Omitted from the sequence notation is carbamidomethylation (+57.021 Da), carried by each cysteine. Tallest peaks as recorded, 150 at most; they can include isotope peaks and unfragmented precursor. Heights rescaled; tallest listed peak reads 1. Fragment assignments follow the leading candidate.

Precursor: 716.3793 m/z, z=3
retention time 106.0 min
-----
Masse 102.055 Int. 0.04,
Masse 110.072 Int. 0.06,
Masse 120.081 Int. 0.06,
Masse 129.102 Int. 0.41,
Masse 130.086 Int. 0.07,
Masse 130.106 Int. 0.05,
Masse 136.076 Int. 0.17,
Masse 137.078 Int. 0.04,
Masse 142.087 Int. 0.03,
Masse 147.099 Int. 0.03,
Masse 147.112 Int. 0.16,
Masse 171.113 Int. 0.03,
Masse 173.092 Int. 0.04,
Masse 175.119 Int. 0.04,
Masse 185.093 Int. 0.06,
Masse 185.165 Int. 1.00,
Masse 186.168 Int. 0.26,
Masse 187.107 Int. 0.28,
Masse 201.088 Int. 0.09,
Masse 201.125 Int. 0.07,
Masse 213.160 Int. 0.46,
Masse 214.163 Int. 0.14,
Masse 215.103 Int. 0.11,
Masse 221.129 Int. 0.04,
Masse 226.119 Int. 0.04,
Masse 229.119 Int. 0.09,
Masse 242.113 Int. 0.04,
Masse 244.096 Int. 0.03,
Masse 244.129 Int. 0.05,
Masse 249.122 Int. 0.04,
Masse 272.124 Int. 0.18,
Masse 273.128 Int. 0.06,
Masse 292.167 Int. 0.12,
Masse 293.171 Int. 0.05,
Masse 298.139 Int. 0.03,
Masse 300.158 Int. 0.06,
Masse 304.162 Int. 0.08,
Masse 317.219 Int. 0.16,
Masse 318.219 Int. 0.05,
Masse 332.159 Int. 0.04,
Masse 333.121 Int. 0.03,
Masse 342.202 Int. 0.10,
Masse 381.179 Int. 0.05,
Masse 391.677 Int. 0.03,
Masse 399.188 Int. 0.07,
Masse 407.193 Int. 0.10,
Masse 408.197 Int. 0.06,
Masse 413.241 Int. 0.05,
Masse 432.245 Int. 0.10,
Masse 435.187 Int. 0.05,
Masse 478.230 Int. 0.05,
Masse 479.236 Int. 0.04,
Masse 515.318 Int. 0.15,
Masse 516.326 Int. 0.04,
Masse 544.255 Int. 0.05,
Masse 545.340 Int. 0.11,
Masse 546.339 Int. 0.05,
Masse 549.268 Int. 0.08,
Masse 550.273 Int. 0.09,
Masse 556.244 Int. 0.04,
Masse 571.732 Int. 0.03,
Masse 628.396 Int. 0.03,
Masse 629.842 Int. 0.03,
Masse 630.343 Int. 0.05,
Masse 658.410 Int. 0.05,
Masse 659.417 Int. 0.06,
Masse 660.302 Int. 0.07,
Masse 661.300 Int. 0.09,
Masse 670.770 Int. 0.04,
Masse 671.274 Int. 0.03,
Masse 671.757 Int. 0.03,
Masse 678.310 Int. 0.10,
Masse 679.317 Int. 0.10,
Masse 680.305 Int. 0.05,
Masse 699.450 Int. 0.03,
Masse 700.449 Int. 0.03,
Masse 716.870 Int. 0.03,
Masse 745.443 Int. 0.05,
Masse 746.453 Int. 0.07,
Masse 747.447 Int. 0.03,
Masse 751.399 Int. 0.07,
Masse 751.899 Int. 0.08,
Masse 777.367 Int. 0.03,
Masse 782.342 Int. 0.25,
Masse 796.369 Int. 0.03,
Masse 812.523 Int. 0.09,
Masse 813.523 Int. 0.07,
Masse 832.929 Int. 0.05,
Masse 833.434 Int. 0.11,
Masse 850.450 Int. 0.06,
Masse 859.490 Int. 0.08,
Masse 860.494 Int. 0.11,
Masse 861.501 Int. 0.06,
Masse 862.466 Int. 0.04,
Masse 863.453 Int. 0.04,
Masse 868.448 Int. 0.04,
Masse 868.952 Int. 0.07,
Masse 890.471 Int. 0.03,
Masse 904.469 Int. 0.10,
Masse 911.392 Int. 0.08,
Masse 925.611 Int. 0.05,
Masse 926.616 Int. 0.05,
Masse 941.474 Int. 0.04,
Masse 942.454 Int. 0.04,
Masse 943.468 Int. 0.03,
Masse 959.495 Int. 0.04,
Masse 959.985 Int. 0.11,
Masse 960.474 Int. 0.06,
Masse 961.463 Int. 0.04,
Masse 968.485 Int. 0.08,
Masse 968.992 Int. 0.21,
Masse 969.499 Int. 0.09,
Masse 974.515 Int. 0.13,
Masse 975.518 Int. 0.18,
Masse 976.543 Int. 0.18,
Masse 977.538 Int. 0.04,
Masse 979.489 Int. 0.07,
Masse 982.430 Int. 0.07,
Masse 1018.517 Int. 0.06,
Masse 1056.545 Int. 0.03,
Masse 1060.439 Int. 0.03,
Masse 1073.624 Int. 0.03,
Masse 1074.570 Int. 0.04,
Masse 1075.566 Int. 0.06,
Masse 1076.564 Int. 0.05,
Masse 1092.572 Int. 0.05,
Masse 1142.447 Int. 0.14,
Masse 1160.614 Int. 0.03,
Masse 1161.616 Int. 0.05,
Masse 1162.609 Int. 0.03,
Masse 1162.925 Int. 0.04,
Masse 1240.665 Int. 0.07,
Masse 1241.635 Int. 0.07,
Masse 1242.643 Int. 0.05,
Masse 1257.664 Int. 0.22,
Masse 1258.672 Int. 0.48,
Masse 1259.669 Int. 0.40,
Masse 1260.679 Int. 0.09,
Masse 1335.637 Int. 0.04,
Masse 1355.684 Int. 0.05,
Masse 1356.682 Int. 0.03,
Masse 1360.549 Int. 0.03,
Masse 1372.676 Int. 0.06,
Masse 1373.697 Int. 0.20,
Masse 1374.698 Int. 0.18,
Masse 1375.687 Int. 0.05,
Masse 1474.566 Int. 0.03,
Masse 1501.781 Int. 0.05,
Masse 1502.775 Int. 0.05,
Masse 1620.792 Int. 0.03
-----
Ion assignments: 147.112 (y1 +K) | 317.219 (y3 +GI) | 432.245 (y4 +D) | 658.410 (y6 +LL) | 745.443 (y7 +S) | 859.490 (y8 +N) | 974.515 (y9 +D) | 1160.614 (y11 +SV) | 1257.664 (y12 +P) | 1372.676 (y13 +D) | 213.160 (b2 +IV) | 342.202 (b3 +E) | 413.241 (b4 +A) | 890.471 (b8) | 129.102 (y1-H2O) | 130.086 (y1-NH3) | 1355.684 (y13-NH3) | 1056.545 (b10-H2O) | 185.165 (a2) | 862.466 (a8) | 272.124 (int EAA) | 399.188 (int DPSV) | 407.193 (int YKD) | 435.187 (int EAAY) | 478.230 (int AYKD) | 102.055 (immonium E) | 136.076 (immonium Y) | 130.106 (y1-H2O isotope) | 137.078 (immonium Y isotope) | 186.168 (a2 isotope) | 214.163 (b2 isotope) | 273.128 (int EAA isotope) | 318.219 (y3 isotope) | 1356.682 (y13-NH3 isotope)
Matches:
#1 IVEAAYKDPSVDNSLLDGIK | 99%
Calculated monoisotopic mass: 2146.1158 Da | Precursor error: +0.1 ppm | Backbone bonds with an ion: 13 of 19 | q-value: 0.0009 | Organism: Saccharomyces cerevisiae | Order taken from the database: I1-V2, A5-K7, S10-V11, G18-I19

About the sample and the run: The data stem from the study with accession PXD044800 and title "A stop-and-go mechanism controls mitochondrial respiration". Sampled organism(s): Saccharomyces cerevisiae. Recorded for this sample: material: mitochondria. Proteins were digested with trypsin. The spectra were recorded on Orbitrap Exploris 480.